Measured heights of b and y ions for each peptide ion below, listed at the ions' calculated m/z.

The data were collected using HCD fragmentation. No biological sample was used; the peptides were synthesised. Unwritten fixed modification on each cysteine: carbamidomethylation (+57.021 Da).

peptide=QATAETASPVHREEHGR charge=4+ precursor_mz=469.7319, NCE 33
175.119 102 y(1)+
200.103 31 b(2)+
369.199 80 y(3)+
372.860 272 y(9)+++
392.196 39 y(6)++
401.871 159 y(10)+++
459.232 44 y(12)+++
460.726 250 y(7)++
501.230 38 b(5)+
502.247 37 y(13)+++
510.260 155 y(8)++
558.786 999 y(9)++
602.302 509 y(10)++
637.821 277 y(11)++
688.345 249 y(12)++
752.866 144 y(13)++

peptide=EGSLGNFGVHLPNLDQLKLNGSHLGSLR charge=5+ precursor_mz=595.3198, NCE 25
175.119 61 y(1)+
187.071 111 b(2)+
274.103 126 b(3)+
341.703 118 y(6)++
394.563 47 y(11)+++
432.257 568 y(4)+
432.258 568 y(12)+++
470.752 48 y(9)++
474.944 147 y(13)+++
513.286 41 y(14)+++
527.294 184 y(10)++
545.341 373 y(5)+
550.981 36 y(15)+++
591.341 288 y(11)++
621.346 999 y(17)+++
659.041 277 y(18)+++
678.365 53 b(19)+++
704.727 433 y(19)+++
711.912 235 y(13)++
737.750 53 y(20)+++
756.757 288 y(21)+++
769.426 187 y(14)++
769.432 187 y(7)+
805.780 182 y(22)+++
825.968 67 y(15)++
826.453 80 y(8)+
862.802 201 y(24)+++
931.516 261 y(17)++
940.496 38 y(9)+
988.058 53 y(18)++

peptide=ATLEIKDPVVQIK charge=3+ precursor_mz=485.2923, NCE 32
147.113 443 y(1)+
173.092 489 b(2)+
244.166 31 y(4)++
260.197 327 y(2)+
342.226 246 y(6)++
386.216 19 b(7)++
388.255 213 y(3)+
415.219 75 b(4)+
463.787 275 y(8)++
487.324 718 y(4)+
520.329 268 y(9)++
528.303 23 b(5)+
584.850 203 y(10)++
586.392 121 y(5)+
641.392 473 y(11)++
654.382 18 b(12)++
683.445 999 y(6)+
691.916 89 y(12)++
771.425 201 b(7)+
798.472 523 y(7)+
868.477 46 b(8)+
926.567 245 y(8)+
967.546 19 b(9)+
1039.651 120 y(9)+

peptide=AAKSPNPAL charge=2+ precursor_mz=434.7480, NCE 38
132.102 87 y(1)+
143.081 86 b(2)+
203.139 46 y(2)+
228.134 17 b(5)++
271.176 141 b(3)+
285.156 140 b(6)++
300.192 156 y(3)+
333.682 41 b(7)++
358.208 348 b(4)+
399.229 12 y(8)++
414.235 9 y(4)+
455.261 85 b(5)+
511.287 18 y(5)+
569.304 999 b(6)+
598.320 5 y(6)+
666.357 7 b(7)+
726.414 18 y(7)+
737.394 9 b(8)+
797.452 5 y(8)+

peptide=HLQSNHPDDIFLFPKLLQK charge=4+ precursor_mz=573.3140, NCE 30
147.113 373 y(1)+
251.150 999 b(2)+
275.171 102 y(2)+
359.175 39 b(6)++
363.747 610 y(6)++
388.255 89 y(3)+
437.281 174 y(7)++
501.340 153 y(4)+
522.256 46 b(13)+++
567.358 50 y(9)++
579.270 344 b(10)++
580.284 167 b(5)+
629.434 88 y(5)+
635.000 86 b(16)+++
638.016 44 y(16)+++
652.805 822 b(11)++
680.702 801 y(17)+++
709.347 600 b(12)++
726.487 802 y(6)+
782.881 165 b(13)++
831.407 189 b(14)++
873.556 155 y(7)+

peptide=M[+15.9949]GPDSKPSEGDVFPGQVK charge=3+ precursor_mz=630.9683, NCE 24
147.113 42 y(1)+
205.064 255 b(2)+
216.134 12 y(4)++
246.181 34 y(2)+
264.661 148 y(5)++
302.117 12 b(3)+
338.195 149 y(6)++
365.165 9 b(7)++
374.240 7 y(3)+
387.729 17 y(7)++
408.681 9 b(8)++
417.144 75 b(4)+
431.261 48 y(4)+
445.243 6 y(8)++
473.203 74 b(9)++
501.713 49 b(10)++
504.176 35 b(5)+
528.314 999 y(5)+
538.275 8 y(10)++
559.227 512 b(11)++
608.761 483 b(12)++
630.317 132 y(12)++
632.271 63 b(6)+
675.382 572 y(6)+
682.295 146 b(13)++
694.364 39 y(13)++
737.880 136 y(14)++
759.332 5 b(15)++
774.451 126 y(7)+
795.394 35 y(15)++
816.356 15 b(8)+
823.362 14 b(16)++
843.920 522 y(16)++
872.431 200 y(17)++
889.478 55 y(8)+
945.398 31 b(9)+
946.499 94 y(9)+
1002.420 19 b(10)+
1075.542 16 y(10)+
1117.447 89 b(11)+
1162.574 10 y(11)+
1216.515 80 b(12)+
1259.627 40 y(12)+
1363.583 30 b(13)+